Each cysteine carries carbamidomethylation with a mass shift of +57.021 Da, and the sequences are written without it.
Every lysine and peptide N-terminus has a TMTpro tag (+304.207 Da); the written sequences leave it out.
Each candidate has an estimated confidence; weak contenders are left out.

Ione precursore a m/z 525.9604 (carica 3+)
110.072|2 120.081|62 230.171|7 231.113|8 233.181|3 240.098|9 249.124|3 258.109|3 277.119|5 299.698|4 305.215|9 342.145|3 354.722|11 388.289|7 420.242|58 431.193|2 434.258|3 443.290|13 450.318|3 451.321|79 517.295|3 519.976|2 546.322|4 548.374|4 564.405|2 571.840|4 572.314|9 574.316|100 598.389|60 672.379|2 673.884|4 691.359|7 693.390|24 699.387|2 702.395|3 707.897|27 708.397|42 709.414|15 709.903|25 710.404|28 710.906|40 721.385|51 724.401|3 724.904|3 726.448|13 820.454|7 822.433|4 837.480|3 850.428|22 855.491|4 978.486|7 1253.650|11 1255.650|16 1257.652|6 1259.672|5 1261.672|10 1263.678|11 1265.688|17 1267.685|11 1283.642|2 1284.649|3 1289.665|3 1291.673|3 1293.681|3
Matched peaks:
451.321 y1+
598.389 y2+
299.698 y2++
726.448 y3+
855.491 y4+
420.242 b1+
517.295 b2+
574.316 b3+
721.385 b4+
850.428 b5+
978.486 b6+
837.480 y4-H2O+
546.322 a3+
693.390 a4+
822.433 a5+
240.098 int. EQ-H2O
249.124 int. FE-CO
258.109 int. EQ
277.119 int. FE
431.193 int. PGFE
120.081 Imm-F
305.215 cleaved tag
Candidates, best first:
1. DPGFEQFK | 99%
PTMs: only the fixed ones; Calculated monoisotopic mass: 1574.8590 Da; Share of listed intensity explained: 58%; Cleavages seen: 7 of 7; Organism: Mus musculus; Neutral mass: 1574.859 Da; Residues whose order the peaks leave open: none

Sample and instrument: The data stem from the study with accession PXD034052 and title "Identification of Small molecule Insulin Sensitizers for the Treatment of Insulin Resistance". The sample is from Mus musculus. The sample: multiplex: pooled TMTpro-16plex channels of mixed experimental conditions. Proteolysis was carried out with trypsin. Acquired on Orbitrap Eclipse with HCD.